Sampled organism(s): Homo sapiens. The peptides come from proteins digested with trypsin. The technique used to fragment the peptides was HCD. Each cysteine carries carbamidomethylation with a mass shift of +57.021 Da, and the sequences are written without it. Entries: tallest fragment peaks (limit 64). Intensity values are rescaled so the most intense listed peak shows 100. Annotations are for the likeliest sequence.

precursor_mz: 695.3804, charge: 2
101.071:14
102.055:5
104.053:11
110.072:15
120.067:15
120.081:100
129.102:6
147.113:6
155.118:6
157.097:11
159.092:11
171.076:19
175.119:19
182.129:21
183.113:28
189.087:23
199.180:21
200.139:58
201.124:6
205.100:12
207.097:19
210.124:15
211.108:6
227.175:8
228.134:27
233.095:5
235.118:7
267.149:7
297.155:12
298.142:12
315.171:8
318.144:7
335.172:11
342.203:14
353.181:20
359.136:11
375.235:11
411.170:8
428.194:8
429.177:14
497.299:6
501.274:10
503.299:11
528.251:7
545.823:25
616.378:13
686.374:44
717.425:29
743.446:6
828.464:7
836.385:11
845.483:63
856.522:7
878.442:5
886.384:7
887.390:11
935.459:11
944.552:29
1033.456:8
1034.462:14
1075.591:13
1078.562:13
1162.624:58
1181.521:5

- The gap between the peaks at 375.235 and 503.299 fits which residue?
  A difference of 128.064 is observed; it matches glutamine (Q), residue mass 128.059.

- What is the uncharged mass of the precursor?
  Evaluating 2 × (m/z − 1.00728) gives 1388.746 Da.

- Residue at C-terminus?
  Residue: arginine (R).

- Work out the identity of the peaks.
  y1 at 175.119; y3 at 375.235; y4 at 503.299; y5 at 616.378; y6 at 717.425; y7 at 845.483; y8 at 944.552; y9 at 1075.591; y10 at 1162.624; b2 at 228.134; y7-17 at 828.464; b2-18 at 210.124; b2-17 at 211.108; b3-18 at 297.155; b3-17 at 298.142; b4-18 at 428.194; b4-17 at 429.177; b5-17 at 528.251; a1 at 101.071; a2 at 200.139; p-18^2 at 686.374; SL-18 internal at 183.113; SL internal at 201.124; immonium M at 104.053

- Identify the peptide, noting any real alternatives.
  QVSMVQTLQSLR
Est. probability: 99%

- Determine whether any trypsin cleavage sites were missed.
  No, none.

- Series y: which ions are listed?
  y1, y3, y4, y5, y6, y7, y8, y9 and y10.

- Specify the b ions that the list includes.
  b2.

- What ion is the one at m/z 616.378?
  The peak at m/z 616.378 is y5: the last 5 residues (LQSLR), charge 1+.